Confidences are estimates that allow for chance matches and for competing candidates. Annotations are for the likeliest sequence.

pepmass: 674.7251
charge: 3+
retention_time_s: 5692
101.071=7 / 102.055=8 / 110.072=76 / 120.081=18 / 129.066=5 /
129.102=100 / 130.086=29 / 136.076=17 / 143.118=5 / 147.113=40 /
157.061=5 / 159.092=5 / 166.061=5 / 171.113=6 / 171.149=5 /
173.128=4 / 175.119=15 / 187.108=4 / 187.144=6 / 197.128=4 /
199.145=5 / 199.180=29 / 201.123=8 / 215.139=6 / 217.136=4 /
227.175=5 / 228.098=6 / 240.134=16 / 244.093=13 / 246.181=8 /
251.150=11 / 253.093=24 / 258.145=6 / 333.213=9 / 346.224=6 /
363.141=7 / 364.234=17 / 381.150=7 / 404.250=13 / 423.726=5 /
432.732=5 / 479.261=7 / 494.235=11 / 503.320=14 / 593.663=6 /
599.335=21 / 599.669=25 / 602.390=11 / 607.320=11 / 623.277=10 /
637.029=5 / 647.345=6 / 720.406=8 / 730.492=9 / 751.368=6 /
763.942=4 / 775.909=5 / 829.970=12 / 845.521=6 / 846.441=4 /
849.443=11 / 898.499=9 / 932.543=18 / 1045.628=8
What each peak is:
147.113 → y(1)
246.181 → y(2)
333.213 → y(3)
404.250 → y(4)
503.320 → y(5)
602.390 → y(6)
932.543 → y(9)
1045.628 → y(10)
829.970 → y(15)(2+)
898.499 → y(16)(2+)
599.335 → y(16)(3+)
637.029 → y(17)(3+)
227.175 → b(2)
364.234 → b(3)
479.261 → b(4)
240.134 → b(4)(2+)
607.320 → b(5)
720.406 → b(6)
849.443 → b(7)
129.102 → y(1)-H2O
130.086 → y(1)-NH3
763.942 → y(14)-NH3(2+)
346.224 → b(3)-H2O
199.180 → a(2)
143.118 → int(VA-CO)
171.113 → int(VA)
171.149 → int(VV-CO)
173.128 → int(LS-CO)
187.108 → int(SV)
199.145 → int(VV)
201.123 → int(LS)
244.093 → int(DQ)
251.150 → int(LH)
253.093 → int(HD)
258.145 → int(EK)
381.150 → int(HDQ)
494.235 → int(LHDQ)
101.071 → imm. Q
102.055 → imm. E
110.072 → imm. H
599.669 → y(16)(3+) M+1
Assignment: LLHDQIEKLSDKVVASVK [0.99]
Precursor error: +0.7 ppm; Backbone bonds with an ion: 15 of 17; Species: Homo sapiens; Order not fixed by the main ion series: S10-K12

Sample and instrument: The sample was obtained from Homo sapiens. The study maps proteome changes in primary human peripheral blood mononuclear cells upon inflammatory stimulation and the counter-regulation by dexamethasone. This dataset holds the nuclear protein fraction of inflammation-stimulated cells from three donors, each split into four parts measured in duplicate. Recorded for this sample: material: peripheral blood mononuclear cells; treatment: inflammatory stimulation; extract: nuclear proteins; method: Q Exactive LC-MS/MS. Protein digestion was performed with trypsin. Precursor fragmentation: HCD.